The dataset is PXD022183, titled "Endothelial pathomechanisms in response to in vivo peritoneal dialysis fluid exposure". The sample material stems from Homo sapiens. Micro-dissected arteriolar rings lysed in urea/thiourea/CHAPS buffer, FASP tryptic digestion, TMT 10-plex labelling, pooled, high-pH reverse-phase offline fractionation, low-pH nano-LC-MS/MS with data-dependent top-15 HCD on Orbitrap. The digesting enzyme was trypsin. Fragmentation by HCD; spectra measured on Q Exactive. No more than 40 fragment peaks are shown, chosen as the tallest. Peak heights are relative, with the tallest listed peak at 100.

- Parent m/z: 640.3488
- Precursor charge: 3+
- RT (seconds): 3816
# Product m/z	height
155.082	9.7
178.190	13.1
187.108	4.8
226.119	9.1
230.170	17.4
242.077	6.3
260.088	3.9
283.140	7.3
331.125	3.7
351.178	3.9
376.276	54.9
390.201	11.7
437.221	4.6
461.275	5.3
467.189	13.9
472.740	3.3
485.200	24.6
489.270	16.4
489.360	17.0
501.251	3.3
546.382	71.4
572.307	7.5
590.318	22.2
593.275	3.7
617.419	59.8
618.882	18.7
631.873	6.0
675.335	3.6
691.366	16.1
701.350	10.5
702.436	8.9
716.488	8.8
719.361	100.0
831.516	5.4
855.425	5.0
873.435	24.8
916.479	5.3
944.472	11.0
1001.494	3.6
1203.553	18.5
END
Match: [TMT6plex]-C[Carbamidomethyl]VTEPGAGSDVAGIK[TMT6plex]
Confidence: 0.99
Modified residues: a TMT 6/10/11-plex tag on the N-terminus, carbamidomethylation on C1 and a TMT 6/10/11-plex tag on K15; Elemental formula: C76[13C]8H141N19[15N]2O27S; Mass error: +0.5 ppm; Matched intensity: 86%; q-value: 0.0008; Species: Homo sapiens; Precursor neutral mass: 1918.025 Da; Peptide ends: one end was not made by the enzyme
Fragment matches:
- int PG, 155.08
- int PGA, 226.12
- whole tag, 230.17
- int GSD-H2O, 242.08
- int GSD, 260.09
- int PGAG, 283.14
- int AGSD, 331.13
- y_1, 376.28
- b_1, 390.20
- a_2, 461.28
- int PGAGSD, 485.20
- b_2, 489.27
- y_2, 489.36
- y_3, 546.38
- b_3-H2O, 572.31
- b_3, 590.32
- y_4, 617.42
- a_4, 691.37
- b_4-H2O, 701.35
- y_5, 716.49
- b_4, 719.36
- y_6, 831.52
- b_6-H2O, 855.43
- b_6, 873.44
- a_7, 916.48
- b_7, 944.47
- b_8, 1001.49
- b_10, 1203.55